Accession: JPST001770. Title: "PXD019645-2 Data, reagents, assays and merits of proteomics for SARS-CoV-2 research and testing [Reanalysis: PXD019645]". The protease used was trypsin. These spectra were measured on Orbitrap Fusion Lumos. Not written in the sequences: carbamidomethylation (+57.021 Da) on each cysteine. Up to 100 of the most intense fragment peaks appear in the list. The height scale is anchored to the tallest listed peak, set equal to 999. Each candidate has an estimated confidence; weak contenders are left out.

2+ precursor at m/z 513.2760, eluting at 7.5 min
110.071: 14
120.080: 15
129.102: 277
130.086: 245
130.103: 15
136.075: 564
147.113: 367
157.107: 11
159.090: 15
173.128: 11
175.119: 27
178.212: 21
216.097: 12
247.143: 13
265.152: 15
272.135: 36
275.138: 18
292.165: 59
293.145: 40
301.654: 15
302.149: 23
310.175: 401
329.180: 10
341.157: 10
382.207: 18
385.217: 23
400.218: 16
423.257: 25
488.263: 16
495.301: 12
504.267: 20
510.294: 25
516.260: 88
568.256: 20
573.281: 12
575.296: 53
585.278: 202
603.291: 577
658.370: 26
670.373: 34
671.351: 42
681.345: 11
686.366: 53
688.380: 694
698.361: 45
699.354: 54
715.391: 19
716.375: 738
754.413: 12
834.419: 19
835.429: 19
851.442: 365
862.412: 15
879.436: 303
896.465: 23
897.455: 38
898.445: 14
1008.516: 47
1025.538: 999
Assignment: RDIMSIYK
Assignment confidence: 0.99
PTMs: none
Calculated mass: 1024.5376 Da
Mass error: -0.1 ppm
Matched intensity: 90%
Bonds covered: 6 of 7
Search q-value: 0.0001
Measured neutral mass: 1024.537 Da
Order not fixed by the main ion series: R1-D2
Fragment annotation:
mz,ion
129.102,y1-H2O
130.086,y1-NH3
136.075,Imm-Y
147.113,y1
272.135,b2
292.165,y2-H2O
302.149,b5^2
310.175,y2
385.217,b3
423.257,y3
488.263,a4
504.267,parent-H2O^2
510.294,y4
516.260,b4
575.296,a5
585.278,b5-H2O
603.291,b5
688.380,a6
698.361,b6-H2O
699.354,b6-NH3
716.375,b6
754.413,y6
851.442,a7
862.412,b7-NH3
879.436,b7
1025.538,parent